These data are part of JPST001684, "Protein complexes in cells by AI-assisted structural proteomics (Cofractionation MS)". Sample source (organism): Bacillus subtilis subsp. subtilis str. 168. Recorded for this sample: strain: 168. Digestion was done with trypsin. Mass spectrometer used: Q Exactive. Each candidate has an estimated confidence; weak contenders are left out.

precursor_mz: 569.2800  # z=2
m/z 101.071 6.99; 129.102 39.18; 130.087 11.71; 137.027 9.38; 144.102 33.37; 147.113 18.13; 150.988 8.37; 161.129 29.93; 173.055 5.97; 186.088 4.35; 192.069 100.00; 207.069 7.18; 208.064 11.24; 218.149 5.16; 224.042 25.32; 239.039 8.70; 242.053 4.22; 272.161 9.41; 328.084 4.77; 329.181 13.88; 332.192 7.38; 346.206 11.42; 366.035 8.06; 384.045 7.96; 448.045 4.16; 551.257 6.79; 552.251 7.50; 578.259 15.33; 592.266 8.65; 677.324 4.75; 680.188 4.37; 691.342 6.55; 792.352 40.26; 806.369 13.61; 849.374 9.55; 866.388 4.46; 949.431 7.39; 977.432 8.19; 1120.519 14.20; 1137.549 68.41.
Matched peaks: imm Q = 101.071, y1-18 = 129.102, y1-17 = 130.087, y1 = 147.113, y3 = 332.192, b4 = 578.259, b5 = 691.342, b6 = 806.369, prec = 1137.549
ID: RYEEIDGQK - 0.90
Modifications: none
Elemental formula: C48H76N14O18
Precursor error: -0.7 ppm
Explained intensity: 30%
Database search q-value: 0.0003
Protein: DNA-directed RNA polymerase (rpoB, A0A6G7MAH6)
Protein positions: 107-115
Precursor neutral mass: 1136.545 Da
Residues whose order the peaks leave open: R1-E4, G7-Q8